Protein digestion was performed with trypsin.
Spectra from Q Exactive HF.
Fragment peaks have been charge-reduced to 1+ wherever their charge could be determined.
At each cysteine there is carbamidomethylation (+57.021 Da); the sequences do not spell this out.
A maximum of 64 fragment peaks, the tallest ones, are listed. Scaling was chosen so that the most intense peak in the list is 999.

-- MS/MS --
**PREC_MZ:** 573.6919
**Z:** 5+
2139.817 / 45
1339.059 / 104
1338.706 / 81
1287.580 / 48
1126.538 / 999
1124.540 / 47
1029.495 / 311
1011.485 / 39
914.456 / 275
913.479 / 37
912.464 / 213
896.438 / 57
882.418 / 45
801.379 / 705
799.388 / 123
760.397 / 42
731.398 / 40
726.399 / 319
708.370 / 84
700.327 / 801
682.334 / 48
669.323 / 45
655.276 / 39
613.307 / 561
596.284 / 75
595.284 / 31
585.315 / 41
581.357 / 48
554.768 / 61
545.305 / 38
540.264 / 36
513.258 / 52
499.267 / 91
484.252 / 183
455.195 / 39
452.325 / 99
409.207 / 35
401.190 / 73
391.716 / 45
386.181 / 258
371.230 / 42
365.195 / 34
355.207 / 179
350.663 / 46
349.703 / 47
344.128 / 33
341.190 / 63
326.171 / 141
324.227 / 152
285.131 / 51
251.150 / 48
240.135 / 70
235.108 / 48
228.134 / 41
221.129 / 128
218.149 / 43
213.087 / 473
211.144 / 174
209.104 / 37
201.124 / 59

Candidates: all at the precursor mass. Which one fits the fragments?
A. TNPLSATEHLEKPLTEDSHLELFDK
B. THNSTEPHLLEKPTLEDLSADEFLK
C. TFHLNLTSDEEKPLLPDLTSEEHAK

The answer is C, TFHLNLTSDEEKPLLPDLTSEEHAK.

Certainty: confident, 99%
Matched peaks: y2 218.149 | y3 355.207 | y4 484.252 | y6 700.327 | y6²⁺ 350.663 | y7 801.379 | y7²⁺ 401.190 | y10 1126.538 | b3 386.181 | b4 499.267 | b5 613.307 | b6 726.399 | b8 914.456 | b9 1029.495 | b11 1287.580 | y2-NH3 201.124 | y5-H2O 595.284 | y8-H2O 896.438 | y10-H2O²⁺ 554.768 | b5-NH3 596.284 | b6-H2O 708.370 | b9-H2O 1011.485 | a2 221.129 | a5 585.315 | internal HA 209.104 | internal PL 211.144 | internal PD 213.087 | internal LN 228.134 | internal HL 251.150 | internal FH 285.131 | internal PLL 324.227 | internal LPD 326.171 | internal HLN 365.195 | internal KPLL 452.325